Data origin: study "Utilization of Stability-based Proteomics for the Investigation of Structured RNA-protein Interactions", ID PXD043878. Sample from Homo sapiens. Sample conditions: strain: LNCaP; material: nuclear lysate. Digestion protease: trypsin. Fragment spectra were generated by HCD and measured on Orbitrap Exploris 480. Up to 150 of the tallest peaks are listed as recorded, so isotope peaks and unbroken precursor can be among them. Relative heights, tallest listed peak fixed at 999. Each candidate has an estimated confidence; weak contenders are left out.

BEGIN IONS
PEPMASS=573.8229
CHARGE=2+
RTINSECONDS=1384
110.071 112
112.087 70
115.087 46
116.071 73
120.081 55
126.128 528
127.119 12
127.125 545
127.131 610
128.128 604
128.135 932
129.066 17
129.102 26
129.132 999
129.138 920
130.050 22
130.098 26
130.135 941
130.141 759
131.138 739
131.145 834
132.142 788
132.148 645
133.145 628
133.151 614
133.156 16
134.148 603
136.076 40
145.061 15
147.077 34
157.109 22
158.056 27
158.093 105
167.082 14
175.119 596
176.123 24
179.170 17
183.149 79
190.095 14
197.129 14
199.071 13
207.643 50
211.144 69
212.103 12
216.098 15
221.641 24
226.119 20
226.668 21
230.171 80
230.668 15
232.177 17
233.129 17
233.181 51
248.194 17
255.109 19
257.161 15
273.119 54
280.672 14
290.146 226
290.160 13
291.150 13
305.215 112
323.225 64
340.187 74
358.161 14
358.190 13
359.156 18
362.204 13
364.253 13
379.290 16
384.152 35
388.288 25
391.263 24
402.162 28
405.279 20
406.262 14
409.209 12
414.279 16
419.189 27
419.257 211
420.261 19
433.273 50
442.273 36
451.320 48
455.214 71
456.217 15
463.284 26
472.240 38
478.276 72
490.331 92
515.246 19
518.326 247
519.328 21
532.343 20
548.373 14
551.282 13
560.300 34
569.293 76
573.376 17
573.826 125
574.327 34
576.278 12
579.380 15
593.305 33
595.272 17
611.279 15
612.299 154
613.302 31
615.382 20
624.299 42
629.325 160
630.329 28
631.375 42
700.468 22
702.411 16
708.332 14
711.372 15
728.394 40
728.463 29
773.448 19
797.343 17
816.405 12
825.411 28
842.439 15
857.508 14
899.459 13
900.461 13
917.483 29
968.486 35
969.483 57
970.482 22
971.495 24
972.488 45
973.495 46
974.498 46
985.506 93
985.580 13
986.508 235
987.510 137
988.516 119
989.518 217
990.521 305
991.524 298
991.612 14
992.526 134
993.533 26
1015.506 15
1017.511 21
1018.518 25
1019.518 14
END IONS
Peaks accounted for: {"175.119": "y1", "290.146": "y2", "419.189": "y3", "629.325": "y5", "728.394": "y6", "419.257": "b1", "518.326": "b2", "615.382": "b3", "728.463": "b4", "857.508": "b5", "157.109": "y1-H2O", "158.093": "y1-NH3", "273.119": "y2-NH3", "402.162": "y3-NH3", "515.246": "y4-NH3", "612.299": "y5-NH3", "711.372": "y6-NH3", "391.263": "a1", "490.331": "a2", "700.468": "a4", "573.826": "parent(2+)", "340.187": "internal PLE", "358.161": "internal LED", "455.214": "internal PLED", "112.087": "imm(R-NH3)", "305.215": "tag ion", "126.128": "reporter", "127.119": "reporter", "127.125": "reporter", "127.131": "reporter", "128.128": "reporter", "128.135": "reporter", "129.132": "reporter", "129.138": "reporter", "130.135": "reporter", "130.141": "reporter", "131.138": "reporter", "131.145": "reporter", "132.142": "reporter", "132.148": "reporter", "133.145": "reporter", "133.151": "reporter", "133.156": "reporter", "134.148": "reporter", "176.123": "y1 13C", "291.150": "y2 13C", "420.261": "b1 13C", "456.217": "internal PLED 13C", "519.328": "b2 13C", "574.327": "parent(2+) 13C", "613.302": "y5-NH3 13C", "630.329": "y5 13C"}
Ranking:
- (+304.21)-NVPLEDR: 99%
Modified residues: a TMTpro tag on the N-terminus
Bonds covered: 6 of 6
Measured neutral mass: 1145.631 Da
Termini: one end was not made by the enzyme